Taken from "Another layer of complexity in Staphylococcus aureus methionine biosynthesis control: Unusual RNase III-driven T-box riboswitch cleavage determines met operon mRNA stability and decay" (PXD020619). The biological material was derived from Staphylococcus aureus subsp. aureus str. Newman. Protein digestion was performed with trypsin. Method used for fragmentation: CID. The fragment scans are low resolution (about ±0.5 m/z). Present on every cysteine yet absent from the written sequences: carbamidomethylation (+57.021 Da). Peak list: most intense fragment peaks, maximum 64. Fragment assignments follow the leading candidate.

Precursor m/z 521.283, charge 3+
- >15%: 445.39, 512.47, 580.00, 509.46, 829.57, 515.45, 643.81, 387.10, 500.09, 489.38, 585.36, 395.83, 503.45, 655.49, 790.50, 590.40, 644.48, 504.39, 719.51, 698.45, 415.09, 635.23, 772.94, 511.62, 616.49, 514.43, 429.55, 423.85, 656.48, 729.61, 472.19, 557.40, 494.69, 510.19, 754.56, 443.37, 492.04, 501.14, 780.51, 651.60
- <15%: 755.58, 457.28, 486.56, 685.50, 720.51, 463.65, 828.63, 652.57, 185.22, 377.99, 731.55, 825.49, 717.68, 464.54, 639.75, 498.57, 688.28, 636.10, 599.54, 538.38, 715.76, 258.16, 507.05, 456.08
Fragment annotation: 489.38 is y4 | 590.40 is y5 | 719.51 is y6 | 790.50 is y7 | 395.83 is y7²⁺ | 445.39 is y8²⁺ | 580.00 is y11²⁺ | 643.81 is y12²⁺ | 717.68 is y13²⁺ | 258.16 is b2-H2O | 387.10 is b7²⁺ or y11³⁺ | 515.45 is precursor-H2O³⁺ | 720.51 is y6 13C
Rank 1: QFQIGVVAETGKER - 99%
Elemental formula: C68H112N20O22; Calculated mass: 1560.8260 Da; Matched intensity: 33%; Backbone bonds with an ion: 8 of 13; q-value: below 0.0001; From protein: Aerobic glycerol-3-phosphate dehydrogenase (glpD, Q99UH2); Precursor neutral mass: 1560.827 Da; Order taken from the database: I4-V6, G11-R14